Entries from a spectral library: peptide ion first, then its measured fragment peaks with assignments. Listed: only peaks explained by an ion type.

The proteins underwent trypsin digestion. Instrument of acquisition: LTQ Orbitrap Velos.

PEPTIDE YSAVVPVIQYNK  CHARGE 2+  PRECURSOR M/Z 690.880
129.102 6 y1-H2O
136.076 31 Y immonium
143.118 9 internal AV-CO
159.077 3 internal SA
169.133 7 internal VP-CO
171.113 5 internal AV
197.129 15 internal VP
223.108 14 a2
233.092 33 b2-H2O
242.150 7 internal IQ
251.103 11 b2
258.145 21 internal SAV
261.156 6 y2
270.181 3 internal AVV
296.197 2 internal VVP
304.129 63 b3-H2O
310.212 10 internal PVI
322.140 31 b3
357.213 9 internal SAVV
393.214 31 a4
403.198 12 b4-H2O
409.280 2 internal VPVI
421.208 25 b4
424.219 13 y3
431.245 7 y7^2
438.271 18 internal PVIQ
534.268 6 y4-H2O
535.250 8 y4-NH3
552.278 16 y4
601.336 11 internal PVIQY
665.362 18 y5
715.383 4 internal PVIQYN
764.431 5 y6
844.462 7 y7-NH3
861.483 100 y7
960.551 29 y8
1059.626 5 y9
1130.661 6 y10
1217.678 3 y11
Chance of being right: 0.99

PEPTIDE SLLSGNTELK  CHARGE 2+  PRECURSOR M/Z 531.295
129.103 4 y1-H2O
130.086 2 y1-NH3
147.113 4 y1
173.129 100 a2
201.124 43 b2
216.099 1 internal NT
231.097 1 internal TE
260.197 9 y2
314.208 4 b3
344.182 1 internal TEL
360.151 2 internal SGNT
371.229 3 y3-H2O
389.240 4 y3
402.164 1 internal GNTE
490.288 7 y4
604.331 3 y5
661.352 18 y6
730.374 3 y7-H2O
731.361 3 y7-NH3
748.384 54 y7
843.458 4 y8-H2O
861.468 41 y8
Chance of being right: 0.99

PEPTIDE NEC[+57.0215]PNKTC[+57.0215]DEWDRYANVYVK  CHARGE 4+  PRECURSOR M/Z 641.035
102.055 19 E immonium
129.102 73 y1-H2O
130.086 42 y1-NH3
133.043 49 C(cam) immonium
136.076 100 Y immonium
147.113 91 y1
216.098 85 a2
226.083 43 b2-H2O
244.093 51 b2
246.181 53 y2
404.124 34 b3
409.245 23 y3
657.336 21 y10^2
687.653 15 y16^3
687.987 21 y16^3+i
693.391 27 y6
720.005 73 y17^3
721.856 30 y11^2
773.349 29 y18^3
826.351 35 b7-H2O
859.388 29 y13^2
909.911 66 y14^2
973.962 27 y15^2
Chance of being right: 0.99